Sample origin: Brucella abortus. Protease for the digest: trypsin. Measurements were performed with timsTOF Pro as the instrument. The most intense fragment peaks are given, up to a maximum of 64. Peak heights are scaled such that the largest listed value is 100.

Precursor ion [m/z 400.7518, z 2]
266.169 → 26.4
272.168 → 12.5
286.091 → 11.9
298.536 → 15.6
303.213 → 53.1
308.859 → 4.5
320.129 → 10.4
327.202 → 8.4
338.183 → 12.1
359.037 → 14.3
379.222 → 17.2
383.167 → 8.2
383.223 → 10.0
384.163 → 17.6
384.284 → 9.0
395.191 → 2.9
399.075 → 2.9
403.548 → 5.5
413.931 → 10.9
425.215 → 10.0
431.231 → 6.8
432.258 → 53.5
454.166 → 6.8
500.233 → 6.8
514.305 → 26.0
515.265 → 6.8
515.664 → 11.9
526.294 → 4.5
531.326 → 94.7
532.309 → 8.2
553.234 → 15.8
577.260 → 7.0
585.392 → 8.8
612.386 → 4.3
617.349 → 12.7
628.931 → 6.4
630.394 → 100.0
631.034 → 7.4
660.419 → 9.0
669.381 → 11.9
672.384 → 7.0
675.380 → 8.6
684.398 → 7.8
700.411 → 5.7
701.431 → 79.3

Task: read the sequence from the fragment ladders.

The precursor appears at m/z 400.7518 with charge 2+; its neutral mass is 799.489 Da.

y ions: C-terminus first, starting mass water plus a proton (19.018):
y2 303.213: +284.195 = a gap that fits K + R (order open)
y3 432.258: +129.045 = E
y4 531.326: +99.068 = V
y5 630.394: +99.068 = V
y6 701.431: +71.037 = A
Last y ion to whole peptide (MH+): 99.07 = V

These steps get as far as VAVVE[gap 284.195], leaving the gaps open.

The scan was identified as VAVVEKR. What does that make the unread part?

284.195 Da is KR, whose residues add up to 284.196.
Its calculated mass is 799.492 Da, and the precursor gives 799.489.

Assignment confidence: 99%
Peak annotations: y2 (303.213) | y3 (432.258) | y4 (531.326) | y4^2+ (266.169) | y5 (630.394) | y6 (701.431) | y4-NH3 (514.305) | y5-H2O (612.386) | y6-NH3 (684.398)